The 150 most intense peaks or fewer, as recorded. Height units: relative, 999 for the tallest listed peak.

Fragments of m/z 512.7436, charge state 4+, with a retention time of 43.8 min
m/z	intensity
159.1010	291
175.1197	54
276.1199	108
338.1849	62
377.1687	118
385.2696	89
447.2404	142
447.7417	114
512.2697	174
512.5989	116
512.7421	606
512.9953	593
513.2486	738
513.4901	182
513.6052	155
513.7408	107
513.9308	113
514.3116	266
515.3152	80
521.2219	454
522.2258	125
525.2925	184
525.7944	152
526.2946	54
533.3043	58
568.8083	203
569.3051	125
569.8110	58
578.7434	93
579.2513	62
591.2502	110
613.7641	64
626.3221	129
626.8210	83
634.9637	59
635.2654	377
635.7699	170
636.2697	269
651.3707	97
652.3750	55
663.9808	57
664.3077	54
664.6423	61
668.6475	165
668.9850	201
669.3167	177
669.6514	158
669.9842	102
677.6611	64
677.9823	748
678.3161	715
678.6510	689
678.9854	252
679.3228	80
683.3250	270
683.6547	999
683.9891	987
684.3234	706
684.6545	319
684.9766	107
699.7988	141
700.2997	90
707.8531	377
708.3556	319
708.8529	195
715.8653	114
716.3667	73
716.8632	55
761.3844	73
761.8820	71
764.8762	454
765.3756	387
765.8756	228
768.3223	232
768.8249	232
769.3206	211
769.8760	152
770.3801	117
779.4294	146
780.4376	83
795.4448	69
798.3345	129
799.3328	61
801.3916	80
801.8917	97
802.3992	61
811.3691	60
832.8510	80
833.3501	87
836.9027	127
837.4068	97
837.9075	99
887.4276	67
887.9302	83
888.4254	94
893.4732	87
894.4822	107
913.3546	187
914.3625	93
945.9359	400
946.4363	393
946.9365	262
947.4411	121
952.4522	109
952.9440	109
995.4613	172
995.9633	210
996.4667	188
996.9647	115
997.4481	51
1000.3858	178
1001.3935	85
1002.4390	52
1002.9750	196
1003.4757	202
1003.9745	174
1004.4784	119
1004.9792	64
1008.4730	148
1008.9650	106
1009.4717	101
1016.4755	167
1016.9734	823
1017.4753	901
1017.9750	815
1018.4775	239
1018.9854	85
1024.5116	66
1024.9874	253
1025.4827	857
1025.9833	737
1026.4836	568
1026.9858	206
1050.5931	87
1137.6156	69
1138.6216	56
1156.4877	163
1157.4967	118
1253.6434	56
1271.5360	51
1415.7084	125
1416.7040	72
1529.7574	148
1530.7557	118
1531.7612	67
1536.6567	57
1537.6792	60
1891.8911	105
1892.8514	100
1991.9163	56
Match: EETSGNYDSRNQHEIIR, 99%
Elemental formula: C83H130N28O33
Precursor mass error: +4.8 ppm
Share of listed intensity explained: 41%
Bond coverage: 14 of 16
Species: Mus musculus
Observed mass: 2046.945 Da
Residues the ladder does not order: S4-G5
Explained peaks:
y(1): 175.1197
y(6): 795.4448
z(1): 159.1010
z(3): 385.2696
z(5): 651.3707
z(6): 779.4294
z(7): 893.4732
z(7)(2+): 447.2404
z(8)(2+): 525.2925
z(9)(2+): 568.8083
z(10)(2+): 626.3221
z(11)(2+): 707.8531
z(12)(2+): 764.8762
z(14)(2+): 836.9027
z(15)(2+): 887.4276
z(16)(3+): 634.9637
c(2): 276.1199
c(3): 377.1687
c(5): 521.2219
c(6): 635.2654
c(7): 798.3345
c(8): 913.3546
c(10): 1156.4877
c(10)(2+): 578.7434
c(12)(2+): 699.7988
c(13)(2+): 768.3223
c(14)(2+): 832.8510
c(16)(2+): 945.9359
z(5)+H: 652.3750
z(6)+H: 780.4376
z(7)+H: 894.4822
z(9)+H: 1137.6156
z(11)+H: 1415.7084
z(12)+H: 1529.7574
prec(4+): 512.7421
prec(3+): 683.3250
z(7)(2+) iso1: 447.7417
prec(4+) iso1: 512.9953
prec(4+) iso2: 513.2486
c(5) iso1: 522.2258
z(8)(2+) iso1: 525.7944
z(8)(2+) iso2: 526.2946
z(9)(2+) iso1: 569.3051
z(9)(2+) iso2: 569.8110
z(10)(2+) iso1: 626.8210
c(6) iso1: 636.2697
c(12)(2+) iso1: 700.2997
z(11)(2+) iso1: 708.3556
z(11)(2+) iso2: 708.8529
z(12)(2+) iso1: 765.3756
z(12)(2+) iso2: 765.8756
c(13)(2+) iso1: 768.8249
c(13)(2+) iso2: 769.3206
c(7) iso1: 799.3328
c(14)(2+) iso1: 833.3501
z(14)(2+) iso1: 837.4068
z(14)(2+) iso2: 837.9075
z(15)(2+) iso1: 887.9302
z(15)(2+) iso2: 888.4254
c(8) iso1: 914.3625
c(16)(2+) iso1: 946.4363
c(16)(2+) iso2: 946.9365
c(16)(2+) iso3: 947.4411
z(9)+H iso1: 1138.6216
c(10) iso1: 1157.4967
z(11)+H iso1: 1416.7040
z(12)+H iso1: 1530.7557
z(12)+H iso2: 1531.7612

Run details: Taxon: Mus musculus. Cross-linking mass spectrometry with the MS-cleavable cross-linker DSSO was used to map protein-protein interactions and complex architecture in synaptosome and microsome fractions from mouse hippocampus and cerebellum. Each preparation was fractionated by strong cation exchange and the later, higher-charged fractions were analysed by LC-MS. Experimental condition: run type: fraction series; strain: C57BL/6; material: cerebellum; extract: synaptosome fraction; treatment: DSSO cross-linking; fraction: SCX fraction 19. Enzyme used for proteolysis: trypsin. Spectra were recorded on LTQ Orbitrap Elite using ETD fragmentation.